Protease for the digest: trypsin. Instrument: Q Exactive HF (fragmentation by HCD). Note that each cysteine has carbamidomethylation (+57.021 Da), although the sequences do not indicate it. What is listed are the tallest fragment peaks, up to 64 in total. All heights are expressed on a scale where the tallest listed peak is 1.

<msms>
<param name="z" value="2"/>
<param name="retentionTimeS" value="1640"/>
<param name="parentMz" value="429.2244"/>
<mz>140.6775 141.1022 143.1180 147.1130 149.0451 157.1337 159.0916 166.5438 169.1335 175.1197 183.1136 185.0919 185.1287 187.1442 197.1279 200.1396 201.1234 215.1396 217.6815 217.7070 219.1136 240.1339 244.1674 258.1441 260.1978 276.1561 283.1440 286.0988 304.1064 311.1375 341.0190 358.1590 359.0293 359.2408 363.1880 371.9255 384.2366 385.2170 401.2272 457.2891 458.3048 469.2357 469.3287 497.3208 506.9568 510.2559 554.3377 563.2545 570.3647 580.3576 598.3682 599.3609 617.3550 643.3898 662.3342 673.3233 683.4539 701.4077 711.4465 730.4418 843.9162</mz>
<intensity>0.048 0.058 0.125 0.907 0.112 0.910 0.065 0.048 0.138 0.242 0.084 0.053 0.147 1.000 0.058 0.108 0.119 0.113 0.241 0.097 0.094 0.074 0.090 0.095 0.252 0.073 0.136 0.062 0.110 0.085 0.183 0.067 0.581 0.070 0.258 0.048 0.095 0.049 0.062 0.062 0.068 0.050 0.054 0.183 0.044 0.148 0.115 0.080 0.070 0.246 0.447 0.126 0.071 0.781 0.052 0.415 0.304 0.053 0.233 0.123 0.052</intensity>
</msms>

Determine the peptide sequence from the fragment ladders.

Charge 2+ and m/z 429.2244 put the neutral mass of the precursor at 856.434 Da.

y series | from C-terminus | start H2O + H+ (19.018):
y1 147.1130: +128.0952 = K
y2 276.1561: +129.0431 = E
y3 363.1880: +87.0319 = S
y4 510.2559: +147.0679 = F
y5 673.3233: +163.0674 = Y
Remaining mass between the last y ion and MH+: 184.12 = a mass that would fit A + L/I

Putting the steps together: <184.12>YFSEK. This is not a full sequence.

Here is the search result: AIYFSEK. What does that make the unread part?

AI weighs 184.121, for the gap of 184.12.
Whole peptide: calculated 856.433 Da, measured 856.434.

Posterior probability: 0.99
Fragment assignments:
147.1130,y1
157.1337,a2
185.1287,b2
258.1441,y2-H2O
276.1561,y2
363.1880,y3
510.2559,y4
673.3233,y5